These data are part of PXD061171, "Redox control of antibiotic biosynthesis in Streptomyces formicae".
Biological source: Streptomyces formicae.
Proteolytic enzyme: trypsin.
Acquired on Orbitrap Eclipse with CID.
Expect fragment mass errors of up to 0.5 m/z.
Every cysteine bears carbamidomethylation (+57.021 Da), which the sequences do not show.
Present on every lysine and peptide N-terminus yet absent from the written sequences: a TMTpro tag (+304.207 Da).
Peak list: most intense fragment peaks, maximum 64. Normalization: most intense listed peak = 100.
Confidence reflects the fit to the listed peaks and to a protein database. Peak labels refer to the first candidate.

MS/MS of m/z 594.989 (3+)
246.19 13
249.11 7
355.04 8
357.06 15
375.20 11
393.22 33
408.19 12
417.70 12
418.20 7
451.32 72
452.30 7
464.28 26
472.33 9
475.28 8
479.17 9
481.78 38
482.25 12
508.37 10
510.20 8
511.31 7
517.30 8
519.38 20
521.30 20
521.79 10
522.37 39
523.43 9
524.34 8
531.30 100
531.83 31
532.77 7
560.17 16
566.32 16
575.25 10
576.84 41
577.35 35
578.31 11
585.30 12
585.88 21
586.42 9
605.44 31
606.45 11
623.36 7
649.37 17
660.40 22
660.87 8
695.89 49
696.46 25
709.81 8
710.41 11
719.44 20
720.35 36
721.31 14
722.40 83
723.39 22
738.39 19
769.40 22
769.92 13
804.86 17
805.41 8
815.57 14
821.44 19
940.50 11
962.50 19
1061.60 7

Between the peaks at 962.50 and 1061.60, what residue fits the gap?
The difference is 99.10, which corresponds to valine (V), residue mass 99.07.

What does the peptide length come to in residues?
Number of residues: 13.

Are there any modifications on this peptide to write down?
The answer is no.

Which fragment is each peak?
b7(2+)	531.30
y6	722.40
b10(2+)	695.89
b7-18(2+)	522.37
b6(2+)	481.78
y3	393.22
y4	464.28
y6 13C	723.39
b9(2+)	660.40
b11(2+)	769.40
b2	519.38
b4	719.44
b6	962.50
y7	821.44
b12(2+)	804.86
y2	246.19
y3-18	375.20
y8(2+)	475.28
b7	1061.60

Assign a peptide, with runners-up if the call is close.
TISLDQVEEAFAR
Certainty: 99%

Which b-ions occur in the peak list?
b2, b4, b6, b7, b9, b10, b11 and b12.

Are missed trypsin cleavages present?
None were missed.

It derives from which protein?
Formaldehyde dehydrogenase MscR, NAD/mycothiol-dependent / S-nitrosomycothiol reductase MscR (KY5_1139, A0A291Q3T2), residues 336 to 348.

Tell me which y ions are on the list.
y2, y3, y4, y6, y7 and y8.